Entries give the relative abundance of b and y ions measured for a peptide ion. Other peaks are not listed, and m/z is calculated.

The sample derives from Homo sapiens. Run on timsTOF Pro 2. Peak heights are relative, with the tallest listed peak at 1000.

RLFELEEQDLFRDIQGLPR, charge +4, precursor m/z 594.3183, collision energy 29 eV
1) 330.1974 | 619 b5 2+
2) 417.2609 | 303 b3
3) 442.2773 | 776 y4
4) 477.7776 | 645 y8 2+
5) 546.3035 | 790 b4
6) 551.3118 | 631 y9 2+
7) 570.3358 | 790 y5
8) 607.8538 | 803 y10 2+
9) 659.3875 | 658 b5
10) 665.3673 | 803 y11 2+
11) 683.4199 | 855 y6
12) 729.3966 | 1000 y12 2+
13) 788.4301 | 500 b6
14) 793.9179 | 290 y13 2+
15) 798.4468 | 132 y7
16) 846.4230 | 421 b13 2+
17) 858.4392 | 342 y14 2+
18) 917.4727 | 421 b7

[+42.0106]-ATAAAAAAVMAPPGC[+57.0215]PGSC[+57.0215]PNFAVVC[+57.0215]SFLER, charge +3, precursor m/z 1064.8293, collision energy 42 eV
1) 286.1397 | 651 b3
2) 428.2140 | 582 b5
3) 499.2511 | 604 b6
4) 570.2882 | 582 b7
5) 641.3253 | 582 b8
6) 740.3937 | 604 b9
7) 871.4342 | 349 b10
8) 920.4294 | 256 y16 2+
9) 1126.0083 | 535 y20 2+
10) 1347.6184 | 1000 y25 2+

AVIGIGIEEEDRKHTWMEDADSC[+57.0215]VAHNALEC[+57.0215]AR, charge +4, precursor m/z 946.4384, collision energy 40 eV
1) 341.2183 | 241 b4
2) 406.1867 | 396 y3
3) 485.7298 | 776 y8 2+
4) 511.3239 | 466 b6
5) 648.3134 | 172 y5
6) 694.3139 | 431 y12 2+
7) 774.4125 | 655 b14 2+
8) 833.3934 | 1000 y7
9) 970.4523 | 190 y8
10) 974.9009 | 483 y17 2+
11) 1118.4645 | 396 y19 2+
12) 1329.0919 | 345 y22 2+
13) 1371.6285 | 724 b24 2+
14) 1407.1471 | 172 b25 2+
15) 1410.7587 | 207 b13
16) 1624.7585 | 172 b29 2+

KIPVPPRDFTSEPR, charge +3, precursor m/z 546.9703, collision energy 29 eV
1) 272.1717 | 699 y2
2) 576.3322 | 566 b10 2+
3) 601.3016 | 566 y10 2+
4) 650.8359 | 1000 y11 2+
5) 699.3622 | 603 y12 2+
6) 736.3624 | 133 y6

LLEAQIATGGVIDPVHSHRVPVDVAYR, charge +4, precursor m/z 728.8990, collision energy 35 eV
1) 227.1754 | 787 b2
2) 356.2180 | 506 b3
3) 409.2194 | 112 y3
4) 427.2551 | 303 b4
5) 508.2878 | 528 y4
6) 555.3137 | 573 b5
7) 606.3358 | 629 y10 2+
8) 623.3148 | 393 y5
9) 649.8518 | 337 y11 2+
10) 668.3978 | 360 b6
11) 718.3813 | 225 y12 2+
12) 767.9155 | 124 y13 2+
13) 816.4419 | 1000 y14 2+
14) 819.4359 | 236 y7
15) 873.9553 | 326 y15 2+
16) 930.4974 | 854 y16 2+
17) 954.5255 | 393 b10
18) 980.0316 | 472 y17 2+
19) 1008.5423 | 540 y18 2+
20) 1037.0531 | 483 y19 2+
21) 1087.5769 | 281 y20 2+
22) 1123.0955 | 112 y21 2+
23) 1179.6375 | 124 y22 2+

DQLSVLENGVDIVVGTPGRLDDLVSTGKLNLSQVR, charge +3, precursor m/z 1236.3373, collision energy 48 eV
1) 357.1768 | 265 b3
2) 444.2089 | 1000 b4
3) 543.2773 | 265 b5
4) 601.8462 | 235 y11 2+
5) 707.9225 | 255 y13 2+
6) 1202.6852 | 137 y11
7) 1382.7162 | 206 b13
8) 1461.8040 | 255 y28 2+
9) 1582.8673 | 304 y30 2+
10) 1644.8915 | 206 y15

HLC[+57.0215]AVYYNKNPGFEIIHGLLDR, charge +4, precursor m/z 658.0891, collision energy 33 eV
1) 251.1503 | 236 b2
2) 290.1459 | 978 y2
3) 355.7008 | 978 y6 2+
4) 372.6785 | 315 b6 2+
5) 411.1809 | 124 b3
6) 468.7849 | 371 y8 2+
7) 482.2180 | 596 b4
8) 533.3062 | 247 y9 2+
9) 573.3355 | 742 y5
10) 581.2864 | 1000 b5
11) 632.3006 | 124 b10 2+
12) 635.3511 | 483 y11 2+
13) 683.8775 | 876 y12 2+
14) 710.3944 | 652 y6
15) 740.8990 | 112 y13 2+
16) 744.3497 | 112 b6
17) 823.4785 | 236 y7
18) 903.9352 | 270 b15 2+
19) 936.5625 | 540 y8
20) 1021.4560 | 281 b8
21) 1065.6051 | 112 y9